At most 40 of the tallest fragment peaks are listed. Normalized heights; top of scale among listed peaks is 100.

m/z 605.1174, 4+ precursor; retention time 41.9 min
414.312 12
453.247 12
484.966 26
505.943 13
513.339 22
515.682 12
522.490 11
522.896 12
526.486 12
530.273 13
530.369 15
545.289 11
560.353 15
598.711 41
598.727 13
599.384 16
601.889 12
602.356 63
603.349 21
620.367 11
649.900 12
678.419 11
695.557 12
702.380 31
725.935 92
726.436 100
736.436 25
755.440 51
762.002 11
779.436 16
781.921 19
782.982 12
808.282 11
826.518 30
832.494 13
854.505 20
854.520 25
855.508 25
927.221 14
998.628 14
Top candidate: KVTIAQGGVLPNIQAVLLPKKTE 90%
Chemical formula: C110H193N29O31 | Calculated monoisotopic mass: 2416.4417 Da | Precursor error: -0.5 ppm | Bond coverage: 6 of 22 | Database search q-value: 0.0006 | Precursor neutral mass: 2416.440 Da
Interpreted peaks: 726.44 = y13++ M+1; 725.94 = y13++; 602.36 = y5; 755.44 = b8; 826.52 = a9; 513.34 = b5; 854.51 = b9; 998.63 = y9; 453.25 = int PNIQ

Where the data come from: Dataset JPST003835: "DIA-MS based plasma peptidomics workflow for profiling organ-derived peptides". Source organism: Mus musculus. The study builds a DIA-MS peptidomics workflow for mouse plasma, using organ-derived peptides to make empirical spectral libraries. Peptide extracts from plasma and eleven organs were acquired by DDA and DIA, used to build libraries, and then applied to plasma DIA data. Experimental condition: material: liver; extract: endogenous peptide extract. The analysis was done without digesting the sample with a protease. The mass spectrometer used for acquisition was timsTOF HT.